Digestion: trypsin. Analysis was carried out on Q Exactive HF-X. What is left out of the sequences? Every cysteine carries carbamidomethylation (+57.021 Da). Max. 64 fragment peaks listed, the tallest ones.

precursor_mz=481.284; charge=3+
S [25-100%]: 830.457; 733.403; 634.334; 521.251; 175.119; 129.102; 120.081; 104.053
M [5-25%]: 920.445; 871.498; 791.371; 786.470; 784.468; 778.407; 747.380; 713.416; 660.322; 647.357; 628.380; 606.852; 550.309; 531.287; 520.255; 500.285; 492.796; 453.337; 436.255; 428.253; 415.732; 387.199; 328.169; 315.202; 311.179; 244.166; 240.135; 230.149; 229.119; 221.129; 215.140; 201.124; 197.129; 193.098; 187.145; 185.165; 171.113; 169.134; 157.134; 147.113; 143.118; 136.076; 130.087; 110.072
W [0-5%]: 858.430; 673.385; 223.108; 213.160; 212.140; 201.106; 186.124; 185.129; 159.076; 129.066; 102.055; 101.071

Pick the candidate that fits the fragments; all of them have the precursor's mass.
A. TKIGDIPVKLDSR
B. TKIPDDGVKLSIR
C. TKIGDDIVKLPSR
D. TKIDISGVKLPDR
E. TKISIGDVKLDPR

Best fit: D
Match counts for b and y ions: 4 for A, 4 for B, 4 for C, 11 for D and 7 for E.

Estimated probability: 99%
Fragment ions: y1+ 175.119; y3+ 387.199; y4+ 500.285; y5+ 628.380; y7+ 784.468; y8+ 871.498; y8++ 436.255; y9++ 492.796; y10++ 550.309; y11++ 606.852; b2+ 230.149; b2-H2O+ 212.140
Likely also present: MPVLSCVR [z=2] - b3+ 328.169; y4+ 521.251; y5+ 634.334; y6+ 733.403; y7+ 830.457